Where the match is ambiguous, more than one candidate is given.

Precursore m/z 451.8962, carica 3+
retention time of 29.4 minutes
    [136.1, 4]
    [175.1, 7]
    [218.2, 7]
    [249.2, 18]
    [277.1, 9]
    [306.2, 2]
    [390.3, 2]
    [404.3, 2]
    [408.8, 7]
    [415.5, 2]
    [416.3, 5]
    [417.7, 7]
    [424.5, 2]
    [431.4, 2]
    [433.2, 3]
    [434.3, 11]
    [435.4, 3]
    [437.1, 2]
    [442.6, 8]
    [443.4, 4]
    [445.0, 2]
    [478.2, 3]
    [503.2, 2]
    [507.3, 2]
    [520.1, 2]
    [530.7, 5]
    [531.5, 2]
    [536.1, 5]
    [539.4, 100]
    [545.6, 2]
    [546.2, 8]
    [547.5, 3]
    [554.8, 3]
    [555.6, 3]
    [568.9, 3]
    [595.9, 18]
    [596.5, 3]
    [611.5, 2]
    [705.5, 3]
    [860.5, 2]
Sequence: YLNEEKVMEAK, almost certain
Formula: C59H96N14O20S | Calculated monoisotopic mass: 1352.6646 Da | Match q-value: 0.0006 | Order taken from the database: Y1-L2, N3-E4, K6-V7, M8-E9, A10-K11
Peaks accounted for:
    [136.1, 4] "n/a"
    [175.1, 7] "n/a"
    [218.2, 7] "y2"
    [249.2, 18] "a2"
    [277.1, 9] "b2"
    [306.2, 2] "n/a"
    [390.3, 2] "n/a"
    [404.3, 2] "n/a"
    [408.8, 7] "n/a"
    [415.5, 2] "n/a"
    [416.3, 5] "n/a"
    [417.7, 7] "y7^2"
    [424.5, 2] "n/a"
    [431.4, 2] "n/a"
    [433.2, 3] "n/a"
    [434.3, 11] "n/a"
    [435.4, 3] "n/a"
    [437.1, 2] "n/a"
    [442.6, 8] "n/a"
    [443.4, 4] "n/a"
    [445.0, 2] "n/a"
    [478.2, 3] "y4"
    [503.2, 2] "n/a"
    [507.3, 2] "n/a"
    [520.1, 2] "n/a"
    [530.7, 5] "n/a"
    [531.5, 2] "n/a"
    [536.1, 5] "n/a"
    [539.4, 100] "y9^2"
    [545.6, 2] "n/a"
    [546.2, 8] "n/a"
    [547.5, 3] "n/a"
    [554.8, 3] "n/a"
    [555.6, 3] "n/a"
    [568.9, 3] "b9^2"
    [595.9, 18] "n/a"
    [596.5, 3] "n/a"
    [611.5, 2] "n/a"
    [705.5, 3] "y6"
    [860.5, 2] "n/a"

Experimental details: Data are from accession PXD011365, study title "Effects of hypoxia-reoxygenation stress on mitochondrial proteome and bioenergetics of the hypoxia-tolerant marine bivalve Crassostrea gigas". The biological material was derived from Magallana gigas. The study asks how hypoxia-reoxygenation stress changes mitochondrial function and the mitochondrial proteome and phosphoproteome of the hypoxia-tolerant Pacific oyster. Gill mitochondria from oysters exposed to normoxia (control), 24 h hypoxia, or hypoxia followed by 1 h reoxygenation were analysed. Total mitochondrial proteome (n=3 per condition) and phosphoprotein-enriched fractions (n=5 per condition) were measured. Experimental condition: material: gill mitochondria. The proteins underwent trypsin digestion. For these spectra the fragmentation method was CID. Low-resolution MS/MS; allow 0.5 m/z on fragment masses.